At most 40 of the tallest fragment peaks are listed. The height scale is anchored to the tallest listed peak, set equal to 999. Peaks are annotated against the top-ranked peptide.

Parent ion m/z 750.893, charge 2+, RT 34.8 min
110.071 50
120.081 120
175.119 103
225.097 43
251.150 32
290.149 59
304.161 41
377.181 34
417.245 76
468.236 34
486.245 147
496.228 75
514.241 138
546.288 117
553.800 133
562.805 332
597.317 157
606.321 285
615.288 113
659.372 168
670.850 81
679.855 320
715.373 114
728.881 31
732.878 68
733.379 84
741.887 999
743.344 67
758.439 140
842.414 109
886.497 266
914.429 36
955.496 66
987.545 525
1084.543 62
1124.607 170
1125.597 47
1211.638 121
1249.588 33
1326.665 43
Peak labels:
y1 +R	175.119
y2 +E	304.161
y3 +L	417.245
y4 +E	546.288
y5 +I	659.372
y6 +V	758.439
y7 +Q	886.497
y8 +T	987.545
y9 +H	1124.607
y9^2+	562.805
y10 +S	1211.638
y10^2+	606.321
y11^2+ +F	679.855
y12^2+ +A	715.373
b3 +AAF	290.149
b4 +S	377.181
b5 +H	514.241
b6 +T	615.288
b7 +Q	743.344
b8 +V	842.414
b9 +I	955.496
b10 +E	1084.543
b12 +LE	1326.665
y9-H2O^2+	553.800
y10-H2O^2+	597.317
y11-H2O^2+	670.850
b5-H2O	496.228
a5	486.245
parent-H2O^2+	741.887
int. SH	225.097
imm. H	110.071
imm. F	120.081
First choice: AAFSHTQVIELER
ID confidence: firm, 99%
Molecular formula: C66H105N19O21; Calculated monoisotopic mass: 1499.7732 Da

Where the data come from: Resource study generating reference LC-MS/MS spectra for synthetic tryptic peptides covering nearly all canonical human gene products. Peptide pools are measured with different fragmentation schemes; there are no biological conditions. Conditions of this sample: run type: standard. MS2 fragmentation method: HCD. The peptides are synthetic standards.